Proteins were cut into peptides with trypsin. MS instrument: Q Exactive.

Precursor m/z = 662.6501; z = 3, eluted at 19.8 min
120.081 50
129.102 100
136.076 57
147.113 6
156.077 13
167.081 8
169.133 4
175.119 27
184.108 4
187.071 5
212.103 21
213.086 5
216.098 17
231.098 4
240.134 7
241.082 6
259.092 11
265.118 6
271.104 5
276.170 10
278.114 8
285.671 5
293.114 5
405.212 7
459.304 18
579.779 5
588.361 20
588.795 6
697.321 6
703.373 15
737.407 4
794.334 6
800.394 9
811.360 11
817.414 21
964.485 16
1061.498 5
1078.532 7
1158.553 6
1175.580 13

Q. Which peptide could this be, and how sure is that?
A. FKEEYNPNFNDEGVKR
Match probability: 0.98

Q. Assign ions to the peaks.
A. 120.081 (imm(F)), 136.076 (imm(Y)), 175.119 (y1), 184.108 (NP-CO internal), 187.071 (EG internal), 212.103 (NP internal), 231.098 (EE-CO internal), 241.082 (EE-H2O internal), 259.092 (EE internal), 265.118 (EY-CO internal), 276.170 (b2), 278.114 (YN internal), 285.671 (y5-H2O++), 293.114 (EY internal), 405.212 (b3), 459.304 (y4), 579.779 (y10-NH3++), 697.321 (b5), 703.373 (y6), 794.334 (b6-NH3), 800.394 (y7-NH3), 811.360 (b6), 817.414 (y7), 964.485 (y8), 1061.498 (y9-NH3), 1078.532 (y9), 1158.553 (y10-NH3), 1175.580 (y10)

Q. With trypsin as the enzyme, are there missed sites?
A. Yes: after K2 and K15 (2 in all).

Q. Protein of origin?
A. Glucosidase 2 subunit beta (AA0117_g9900, A0A4Q4N5L6, Alternaria alternata), residues 281 to 296; the same sequence is also encoded elsewhere (other genes: 2).

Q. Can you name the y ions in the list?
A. y1, y4, y6, y7, y8, y9 and y10.